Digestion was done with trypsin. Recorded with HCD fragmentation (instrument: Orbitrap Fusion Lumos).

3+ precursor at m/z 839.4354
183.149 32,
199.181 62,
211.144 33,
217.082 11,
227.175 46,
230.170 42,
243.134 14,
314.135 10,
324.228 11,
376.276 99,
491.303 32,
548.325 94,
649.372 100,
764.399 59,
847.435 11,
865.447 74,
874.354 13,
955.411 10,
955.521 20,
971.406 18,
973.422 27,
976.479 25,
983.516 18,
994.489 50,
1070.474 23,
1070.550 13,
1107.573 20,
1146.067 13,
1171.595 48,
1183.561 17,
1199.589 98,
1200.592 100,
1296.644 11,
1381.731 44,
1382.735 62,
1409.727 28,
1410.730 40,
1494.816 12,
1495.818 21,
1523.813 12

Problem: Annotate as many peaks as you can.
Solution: 649.372 [y4], 1200.592 [b11 M+1], 376.276 [y1], 1199.589 [b11], 548.325 [y3], 865.447 [y6], 1382.735 [a13 M+1], 199.181 [a2], 764.399 [y5], 994.489 [y7], 1171.595 [a11], 227.175 [b2], 1381.731 [a13], 230.170 [intact tag], 1410.730 [b13 M+1], 211.144 [int PL], 491.303 [y2], 183.149 [int PL-CO], 1409.727 [b13], 976.479 [y7-H2O], 1107.573 [y8], 955.521 [a9], 983.516 [b9], 243.134 [int LE], 1070.550 [b10], 217.082 [int SE], 1296.644 [b12], 324.228 [int PLL], 847.435 [y6-H2O], 314.135 [int SEP]

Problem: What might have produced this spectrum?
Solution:
  LLVDDDRGVSEPLLETDTGDK[TMT6plex] | 99%

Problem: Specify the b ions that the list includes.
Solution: b2, b9, b10, b11, b12 and b13.

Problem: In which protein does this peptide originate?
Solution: Lysosomal alpha-mannosidase (Man2b1, O09159), residues 818 to 838.